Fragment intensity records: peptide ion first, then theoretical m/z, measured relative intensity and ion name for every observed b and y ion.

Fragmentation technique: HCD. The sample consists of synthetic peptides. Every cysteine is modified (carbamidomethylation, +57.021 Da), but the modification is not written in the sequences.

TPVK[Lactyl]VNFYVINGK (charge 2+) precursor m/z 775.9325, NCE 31
147.113 456 <y1>, 199.108 493 <b2>, 204.134 999 <y2>, 298.176 637 <b3>, 318.177 22 <y3>
356.205 274 <b6^2>, 429.740 16 <b7^2>, 431.261 51 <y4>, 498.292 393 <b4>, 527.290 19 <y9^2>
597.361 231 <b5>, 693.393 68 <y6>, 711.404 196 <b6>, 840.461 143 <y7>, 858.472 179 <b7>
1021.535 33 <b8>, 1053.573 40 <y9>, 1120.604 118 <b9>, 1347.731 43 <b11>

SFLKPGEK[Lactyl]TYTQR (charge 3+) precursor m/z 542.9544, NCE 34
175.119 335 <y1>, 235.108 284 <b2>, 287.173 47 <b5^2>, 303.178 91 <y2>, 348.192 54 <b3>
404.225 244 <y3>, 567.289 606 <y4>, 576.288 999 <y9^2>, 640.336 226 <y10^2>, 668.336 475 <y5>
696.878 67 <y11^2>, 759.404 54 <b7>, 770.412 103 <y12^2>, 868.452 119 <y6>, 959.520 22 <b8>
997.495 45 <y7>, 1054.516 204 <y8>, 1151.569 674 <y9>

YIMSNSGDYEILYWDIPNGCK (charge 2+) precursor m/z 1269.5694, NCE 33
147.113 47 <y1>, 277.155 212 <b2>, 307.143 56 <y2>, 364.165 76 <y3>, 408.195 47 <b3>
478.208 57 <y4>, 575.261 999 <y5>, 688.345 198 <y6>, 803.372 97 <y7>, 989.451 156 <y8>
1152.514 143 <y9>, 1265.598 151 <y10>

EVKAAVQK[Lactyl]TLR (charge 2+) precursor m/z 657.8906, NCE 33
175.119 124 <y1>, 229.118 21 <b2>, 288.203 36 <y2>, 357.213 999 <b3>, 389.251 48 <y3>
428.250 19 <b4>, 589.367 54 <y4>, 717.425 446 <y5>, 726.414 10 <b7>, 958.568 584 <y8>

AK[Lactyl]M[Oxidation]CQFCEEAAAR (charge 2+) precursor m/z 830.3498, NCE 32
175.119 344 <y1>, 246.156 311 <y2>, 272.160 999 <b2>, 317.193 334 <y3>, 388.230 331 <y4>
403.677 15 <y7^2>, 419.196 244 <b3>, 517.273 216 <y5>, 579.227 27 <b4>, 646.315 215 <y6>

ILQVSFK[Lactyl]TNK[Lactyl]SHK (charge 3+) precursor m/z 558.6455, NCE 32
147.113 333 <y1>, 227.175 651 <b2>, 284.172 202 <y2>, 343.185 12 <y5^2>, 355.234 247 <b3>
371.204 371 <y3>, 393.709 59 <y6^2>, 444.763 77 <b7^2>, 454.302 17 <b4>, 493.767 506 <y7^2>
552.308 3 <b9^2>, 567.301 390 <y8^2>, 571.320 145 <y4>, 610.817 795 <y9^2>, 660.351 595 <y10^2>
685.363 325 <y5>, 724.381 430 <y11^2>, 764.412 7 <b12^2>, 780.923 187 <y12^2>, 786.410 999 <y6>
888.519 474 <b7>, 986.527 465 <y7>, 989.567 4 <b8>, 1133.595 279 <y8>, 1220.627 681 <y9>
1319.695 127 <y10>

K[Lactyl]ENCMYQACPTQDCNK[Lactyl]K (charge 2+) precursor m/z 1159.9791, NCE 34
147.113 422 <y1>, 330.166 999 <b2>, 347.229 511 <y2>, 444.209 972 <b3>